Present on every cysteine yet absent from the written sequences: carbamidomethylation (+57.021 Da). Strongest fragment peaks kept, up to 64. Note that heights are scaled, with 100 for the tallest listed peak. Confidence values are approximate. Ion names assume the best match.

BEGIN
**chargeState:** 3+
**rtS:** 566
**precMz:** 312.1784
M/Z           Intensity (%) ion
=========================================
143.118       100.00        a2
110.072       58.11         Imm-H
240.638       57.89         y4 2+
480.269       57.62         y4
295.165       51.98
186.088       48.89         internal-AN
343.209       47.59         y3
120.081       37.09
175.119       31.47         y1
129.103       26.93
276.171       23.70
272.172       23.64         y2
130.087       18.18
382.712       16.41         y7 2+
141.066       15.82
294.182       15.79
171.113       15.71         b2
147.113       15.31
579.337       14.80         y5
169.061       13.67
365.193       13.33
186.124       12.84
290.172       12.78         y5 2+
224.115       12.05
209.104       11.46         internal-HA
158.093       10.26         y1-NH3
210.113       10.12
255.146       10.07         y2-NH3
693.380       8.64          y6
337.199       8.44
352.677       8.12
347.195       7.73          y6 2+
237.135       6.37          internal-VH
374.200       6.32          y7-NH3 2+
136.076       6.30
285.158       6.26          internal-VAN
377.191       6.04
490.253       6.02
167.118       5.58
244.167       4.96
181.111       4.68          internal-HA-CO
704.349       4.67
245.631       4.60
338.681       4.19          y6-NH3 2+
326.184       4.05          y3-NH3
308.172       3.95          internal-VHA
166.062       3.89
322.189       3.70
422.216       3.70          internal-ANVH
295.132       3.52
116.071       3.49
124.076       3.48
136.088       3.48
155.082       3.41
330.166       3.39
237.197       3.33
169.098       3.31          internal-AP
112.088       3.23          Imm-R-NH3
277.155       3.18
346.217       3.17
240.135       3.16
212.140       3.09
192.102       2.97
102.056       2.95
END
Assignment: AVANVHAPR (99%)
Modifications: none
Elemental formula: C40H67N15O11
Share of listed intensity explained: 61%
Bonds covered: 7 of 8
Order taken from the database: A1-V2

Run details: The digest was prepared with trypsin. Instrument: Q Exactive HF, HCD.